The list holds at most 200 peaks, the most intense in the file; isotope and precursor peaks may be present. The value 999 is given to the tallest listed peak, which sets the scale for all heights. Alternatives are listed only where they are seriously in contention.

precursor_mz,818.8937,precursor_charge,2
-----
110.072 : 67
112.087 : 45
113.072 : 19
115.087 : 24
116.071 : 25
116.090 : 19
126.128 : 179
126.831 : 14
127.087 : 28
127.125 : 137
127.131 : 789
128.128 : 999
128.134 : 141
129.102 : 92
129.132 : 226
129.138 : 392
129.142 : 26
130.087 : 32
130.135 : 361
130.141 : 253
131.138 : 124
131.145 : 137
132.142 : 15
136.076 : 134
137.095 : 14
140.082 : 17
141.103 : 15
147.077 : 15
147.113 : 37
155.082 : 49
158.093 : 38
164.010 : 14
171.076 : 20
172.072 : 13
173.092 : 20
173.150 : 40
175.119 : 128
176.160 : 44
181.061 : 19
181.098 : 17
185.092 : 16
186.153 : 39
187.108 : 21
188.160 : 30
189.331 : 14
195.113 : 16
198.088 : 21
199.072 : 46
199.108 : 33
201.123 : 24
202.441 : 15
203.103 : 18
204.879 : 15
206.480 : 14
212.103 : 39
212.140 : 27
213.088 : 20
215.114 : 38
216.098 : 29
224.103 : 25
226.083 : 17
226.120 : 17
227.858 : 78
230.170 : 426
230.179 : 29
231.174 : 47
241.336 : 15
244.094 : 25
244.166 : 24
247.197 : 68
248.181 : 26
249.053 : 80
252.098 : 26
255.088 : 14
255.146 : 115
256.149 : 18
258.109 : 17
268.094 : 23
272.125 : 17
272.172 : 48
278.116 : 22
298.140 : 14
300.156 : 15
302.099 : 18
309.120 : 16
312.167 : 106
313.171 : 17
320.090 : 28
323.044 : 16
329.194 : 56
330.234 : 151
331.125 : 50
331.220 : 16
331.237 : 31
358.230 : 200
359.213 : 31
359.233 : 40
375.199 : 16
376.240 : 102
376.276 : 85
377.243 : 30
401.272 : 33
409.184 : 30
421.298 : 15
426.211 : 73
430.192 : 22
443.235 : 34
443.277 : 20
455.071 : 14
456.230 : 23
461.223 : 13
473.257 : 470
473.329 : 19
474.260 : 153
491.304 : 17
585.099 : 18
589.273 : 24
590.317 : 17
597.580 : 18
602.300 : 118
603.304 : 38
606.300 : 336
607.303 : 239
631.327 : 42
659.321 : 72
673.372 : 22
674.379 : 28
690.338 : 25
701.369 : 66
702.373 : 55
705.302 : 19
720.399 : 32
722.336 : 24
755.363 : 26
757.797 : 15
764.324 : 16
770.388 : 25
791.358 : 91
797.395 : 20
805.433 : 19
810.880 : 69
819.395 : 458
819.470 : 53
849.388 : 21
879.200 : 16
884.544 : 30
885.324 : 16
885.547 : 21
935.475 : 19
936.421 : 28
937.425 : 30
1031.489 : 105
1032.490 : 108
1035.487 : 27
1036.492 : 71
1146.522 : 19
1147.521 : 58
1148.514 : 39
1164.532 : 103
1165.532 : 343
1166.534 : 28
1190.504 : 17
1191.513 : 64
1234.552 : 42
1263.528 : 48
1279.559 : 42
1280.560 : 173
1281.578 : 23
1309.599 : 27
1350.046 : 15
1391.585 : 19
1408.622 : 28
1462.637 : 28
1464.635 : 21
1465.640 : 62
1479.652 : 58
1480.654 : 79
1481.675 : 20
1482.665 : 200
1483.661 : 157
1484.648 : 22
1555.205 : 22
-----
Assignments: 112.087 = Imm-R-NH3 | 126.128 = tag reporter | 127.125 = tag reporter | 127.131 = tag reporter | 128.128 = tag reporter | 128.134 = tag reporter | 129.132 = tag reporter | 129.138 = tag reporter | 129.142 = tag reporter | 130.135 = tag reporter | 130.141 = tag reporter | 131.138 = tag reporter | 131.145 = tag reporter | 132.142 = tag reporter isotope | 136.076 = Imm-Y | 158.093 = y1-NH3 | 175.119 = y1 | 230.170 = tag ion | 231.174 = tag ion isotope | 255.146 = y2-NH3 | 256.149 = y2-NH3 isotope | 272.172 = y2 | 312.167 = y3-NH3 | 313.171 = y3-NH3 isotope | 329.194 = y3 | 330.234 = a1 | 331.125 = int SQD | 331.237 = a1 isotope | 358.230 = b1 | 359.233 = b1 isotope | 426.211 = y4-NH3 | 430.192 = int VSQD | 443.235 = y4 | 456.230 = b2-NH3 | 473.257 = b2 | 474.260 = b2 isotope | 589.273 = y5-NH3 | 602.300 = b3 | 603.304 = b3 isotope | 606.300 = y5 | 607.303 = y5 isotope | 673.372 = a4 | 701.369 = b4 | 702.373 = b4 isotope | 770.388 = b5-H2O | 849.388 = y7 | 936.421 = y8 | 937.425 = y8 isotope | 1031.489 = b7 | 1032.490 = b7 isotope | 1035.487 = y9 | 1146.522 = y10-H2O | 1164.532 = y10 | 1279.559 = y11
Ranked matches:
1. (+229.16)-QDEVSQDYNGPR [0.99]
Calculated mass: 1635.7692 Da
Mass error: +2.2 ppm
Matched intensity: 60%
Cleavages seen: 10 of 11
Neutral mass: 1635.773 Da

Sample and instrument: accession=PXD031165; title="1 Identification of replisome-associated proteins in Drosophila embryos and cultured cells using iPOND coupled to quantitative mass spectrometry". Source organism: Drosophila melanogaster. Conditions of this sample: extract: iPOND streptavidin pull-down of EdU-labelled nascent chromatin; multiplexed conditions: EdU pulse and thymidine chase replicates. Peptides were generated by digestion with trypsin. The method of fragmentation was HCD.